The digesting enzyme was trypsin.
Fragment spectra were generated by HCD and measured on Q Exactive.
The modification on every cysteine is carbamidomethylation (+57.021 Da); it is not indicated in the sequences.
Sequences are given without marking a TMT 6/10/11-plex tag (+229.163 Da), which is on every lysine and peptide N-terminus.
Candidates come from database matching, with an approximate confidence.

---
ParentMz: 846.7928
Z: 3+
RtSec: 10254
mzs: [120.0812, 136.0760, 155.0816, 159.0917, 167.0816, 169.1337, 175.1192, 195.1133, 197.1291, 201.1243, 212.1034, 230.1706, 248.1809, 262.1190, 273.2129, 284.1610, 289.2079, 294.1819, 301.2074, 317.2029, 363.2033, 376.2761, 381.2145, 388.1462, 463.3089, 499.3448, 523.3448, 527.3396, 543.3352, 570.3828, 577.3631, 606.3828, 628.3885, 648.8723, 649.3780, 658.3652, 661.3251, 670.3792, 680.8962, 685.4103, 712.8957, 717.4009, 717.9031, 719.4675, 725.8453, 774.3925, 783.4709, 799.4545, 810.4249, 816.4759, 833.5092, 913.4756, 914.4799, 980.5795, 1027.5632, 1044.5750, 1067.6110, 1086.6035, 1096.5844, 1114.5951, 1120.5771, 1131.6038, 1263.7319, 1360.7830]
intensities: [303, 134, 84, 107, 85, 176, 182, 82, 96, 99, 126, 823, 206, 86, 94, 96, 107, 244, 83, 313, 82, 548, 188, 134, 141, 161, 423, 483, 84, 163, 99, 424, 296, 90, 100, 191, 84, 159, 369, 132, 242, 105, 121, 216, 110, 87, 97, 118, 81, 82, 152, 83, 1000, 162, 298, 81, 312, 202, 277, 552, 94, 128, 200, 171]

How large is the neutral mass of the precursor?
Multiplying (m/z − 1.00728) by 3 gives a neutral mass of 2537.357 Da.

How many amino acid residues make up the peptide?
Residues: 19.

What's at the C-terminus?
The residue is lysine (K).

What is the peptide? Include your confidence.
  SPITGNDLSPPVSFNLM(+15.99)FK: 0.99

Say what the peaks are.
120.0812 = imm. F, 169.1337 = int(PV-CO), 195.1133 = int(PP), 197.1291 = int(PV), 201.1243 = int(LS), 230.1706 = cleaved tag, 262.1190 = int(FN), 284.1610 = int(PVS), 289.2079 = a1, 294.1819 = int(PPV), 317.2029 = b1, 376.2761 = y1, 381.2145 = int(SPPV), 388.1462 = int(TGND), 499.3448 = a3, 523.3448 = y2, 527.3396 = b3, 606.3828 = y3-CH4SO, 628.3885 = b4, 670.3792 = y3, 680.8962 = y10-CH4SO++, 685.4103 = b5, 712.8957 = y10++, 719.4675 = y4-CH4SO, 783.4709 = y4, 799.4545 = b6, 833.5092 = y5-CH4SO, 914.4799 = b7, 980.5795 = y6-CH4SO, 1027.5632 = b8, 1044.5750 = y6, 1067.6110 = y7-CH4SO, 1086.6035 = a9, 1096.5844 = b9-H2O, 1114.5951 = b9, 1131.6038 = y7, 1263.7319 = y9-CH4SO, 1360.7830 = y10-CH4SO

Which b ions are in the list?
b1, b3, b4, b5, b6, b7, b8 and b9.

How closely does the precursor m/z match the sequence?
Error -1.6 ppm vs. calculated m/z 846.7941.